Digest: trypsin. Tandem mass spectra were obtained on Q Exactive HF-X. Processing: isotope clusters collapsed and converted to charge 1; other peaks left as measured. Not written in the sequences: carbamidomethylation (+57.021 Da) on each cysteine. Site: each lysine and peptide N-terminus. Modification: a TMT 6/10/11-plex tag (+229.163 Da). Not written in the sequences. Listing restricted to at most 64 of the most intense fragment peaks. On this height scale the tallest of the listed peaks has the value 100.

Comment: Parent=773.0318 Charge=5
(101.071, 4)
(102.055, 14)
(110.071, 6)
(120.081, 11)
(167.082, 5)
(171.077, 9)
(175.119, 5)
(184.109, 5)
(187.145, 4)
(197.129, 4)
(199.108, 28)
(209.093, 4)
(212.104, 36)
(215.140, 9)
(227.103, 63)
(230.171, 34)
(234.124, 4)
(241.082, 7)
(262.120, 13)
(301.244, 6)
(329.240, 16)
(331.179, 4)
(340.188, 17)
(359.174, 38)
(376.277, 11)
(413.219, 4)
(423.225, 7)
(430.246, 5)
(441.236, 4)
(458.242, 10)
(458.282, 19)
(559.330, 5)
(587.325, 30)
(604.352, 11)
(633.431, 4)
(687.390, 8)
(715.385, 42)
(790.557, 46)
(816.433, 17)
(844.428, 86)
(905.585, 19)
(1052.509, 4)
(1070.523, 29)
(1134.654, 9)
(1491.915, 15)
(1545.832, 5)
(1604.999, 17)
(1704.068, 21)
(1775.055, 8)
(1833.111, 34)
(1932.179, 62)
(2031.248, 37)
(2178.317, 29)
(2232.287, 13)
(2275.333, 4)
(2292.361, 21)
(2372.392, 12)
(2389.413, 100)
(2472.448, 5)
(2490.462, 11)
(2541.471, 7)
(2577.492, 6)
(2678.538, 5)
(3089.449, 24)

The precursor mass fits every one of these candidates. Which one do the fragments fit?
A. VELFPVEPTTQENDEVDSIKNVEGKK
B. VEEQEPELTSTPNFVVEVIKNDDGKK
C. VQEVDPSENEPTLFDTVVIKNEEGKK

Answer: B
Match counts for b and y ions: 4 for A, 22 for B and 4 for C.

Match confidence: almost certain, 99%
Matched peaks:
101.071	imm(Q)
102.055	imm(E)
120.081	imm(F)
184.109	int(PN-CO)
187.145	int(LT-CO)
197.129	int(LT-H2O)
199.108	int(TP)
209.093	int(EP-H2O)
212.104	int(PN)
215.140	int(LT)
227.103	int(EP)
230.171	intact tag
234.124	int(NF-CO)
262.120	int(NF)
301.244	a1
329.240	b1
340.188	int(PEL)
359.174	int(PNF)
376.277	y1
441.236	int(PELT)
458.242	int(PNFV)
458.282	b2
559.330	a3
587.325	b3
687.390	a4
715.385	b4
790.557	y3
816.433	a5
844.428	b5
905.585	y4
1052.509	b7-H2O
1070.523	b7
1134.654	y6
1491.915	y7
1604.999	y8
1704.068	y9
1833.111	y10
1932.179	y11
2031.248	y12
2178.317	y13
2275.333	y14-NH3
2292.361	y14
2372.392	y15-NH3
2389.413	y15
2472.448	y16-H2O
2490.462	y16
2577.492	y17
2678.538	y18